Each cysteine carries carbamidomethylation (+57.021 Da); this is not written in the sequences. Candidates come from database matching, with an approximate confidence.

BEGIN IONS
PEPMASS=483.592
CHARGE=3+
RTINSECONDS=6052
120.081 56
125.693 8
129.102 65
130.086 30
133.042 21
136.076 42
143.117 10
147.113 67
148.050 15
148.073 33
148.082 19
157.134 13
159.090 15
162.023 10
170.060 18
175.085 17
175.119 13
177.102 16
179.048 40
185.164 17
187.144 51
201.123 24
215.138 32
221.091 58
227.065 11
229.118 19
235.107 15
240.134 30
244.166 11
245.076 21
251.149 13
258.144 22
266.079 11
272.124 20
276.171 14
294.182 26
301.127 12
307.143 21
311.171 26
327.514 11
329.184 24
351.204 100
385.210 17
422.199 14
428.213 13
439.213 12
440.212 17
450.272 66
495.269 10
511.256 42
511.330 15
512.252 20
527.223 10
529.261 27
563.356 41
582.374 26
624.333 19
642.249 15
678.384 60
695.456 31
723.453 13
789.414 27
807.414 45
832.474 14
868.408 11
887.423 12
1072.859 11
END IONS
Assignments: 147.113: y1 +K | 294.182: y2 +F | 351.204: y3 +G | 450.272: y4 +V | 563.356: y5 +L | 678.384: y6 +D | 258.144: b2 +EK | 329.184: b3 +A | 529.261: b5 +EA | 129.102: y1-H2O | 130.086: y1-NH3 | 276.171: y2-H2O | 789.414: y7-H2O | 240.134: b2-H2O | 311.171: b3-H2O | 440.212: b4-H2O | 511.256: b5-H2O | 624.333: b6-H2O | 868.408: b8-H2O | 201.123: internal DL-CO | 227.065: internal ED-H2O | 229.118: internal DL | 245.076: internal ED | 272.124: internal AEA | 385.210: internal AEAL | 120.081: F immonium
Leading candidate: EKAEALEDLVGFK
Match confidence: high, 99%
Close rivals: none
Elemental formula: C65H105N15O22; Share of listed intensity explained: 52%; Cleavages seen: 9 of 12; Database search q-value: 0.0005; Order taken from the database: E1-K2, E4-A5, L6-E7

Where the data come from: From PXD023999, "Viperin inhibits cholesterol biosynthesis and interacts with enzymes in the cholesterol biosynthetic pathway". In terms of species, the sample is from Homo sapiens. Proteins were digested with trypsin. Tandem mass spectra were obtained on Orbitrap Fusion by means of HCD fragmentation.